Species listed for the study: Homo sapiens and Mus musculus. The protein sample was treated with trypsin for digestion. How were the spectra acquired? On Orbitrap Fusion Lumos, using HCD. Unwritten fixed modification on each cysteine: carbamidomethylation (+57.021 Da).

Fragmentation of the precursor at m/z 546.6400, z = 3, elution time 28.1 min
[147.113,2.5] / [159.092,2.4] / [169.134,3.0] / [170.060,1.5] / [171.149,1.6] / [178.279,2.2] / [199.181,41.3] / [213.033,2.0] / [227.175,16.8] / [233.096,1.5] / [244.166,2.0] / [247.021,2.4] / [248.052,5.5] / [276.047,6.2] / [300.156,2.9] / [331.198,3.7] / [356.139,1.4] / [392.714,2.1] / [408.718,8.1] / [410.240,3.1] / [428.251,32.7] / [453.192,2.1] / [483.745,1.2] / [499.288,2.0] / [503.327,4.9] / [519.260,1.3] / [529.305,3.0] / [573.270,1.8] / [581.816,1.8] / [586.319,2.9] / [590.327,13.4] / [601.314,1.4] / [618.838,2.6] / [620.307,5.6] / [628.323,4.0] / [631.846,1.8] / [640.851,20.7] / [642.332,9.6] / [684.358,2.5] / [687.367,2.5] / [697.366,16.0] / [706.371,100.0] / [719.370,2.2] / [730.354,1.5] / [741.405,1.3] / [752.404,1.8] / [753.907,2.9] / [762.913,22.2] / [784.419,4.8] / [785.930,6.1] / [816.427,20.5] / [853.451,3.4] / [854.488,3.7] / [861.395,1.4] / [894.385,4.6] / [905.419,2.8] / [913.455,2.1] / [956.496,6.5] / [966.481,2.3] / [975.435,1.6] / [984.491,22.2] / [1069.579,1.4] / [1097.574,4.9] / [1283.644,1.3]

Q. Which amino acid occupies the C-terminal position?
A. K (lysine).

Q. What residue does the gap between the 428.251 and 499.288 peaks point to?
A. The gap comes to 71.037. The residue that fits is alanine (A), residue mass 71.037.

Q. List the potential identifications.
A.
1. LLMTPRAAPTSAPPSK: 99%

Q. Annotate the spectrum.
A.
147.113 y1
199.181 a2
227.175 b2
233.096 internal MT
331.198 y3
392.714 y8^2
410.240 y4-H2O
428.251 y4
499.288 y5
581.816 y12-NH3^2
586.319 y6
590.327 y12^2
631.846 y13-H2O^2
640.851 y13^2
687.367 y7
697.366 y14-H2O^2
706.371 y14^2
753.907 y15-H2O^2
762.913 y15^2
784.419 y8
854.488 b8

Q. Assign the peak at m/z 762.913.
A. m/z: 762.913 | Ion: y15^2 | Description: the last 15 residues (LMTPRAAPTSAPPSK), charge 2+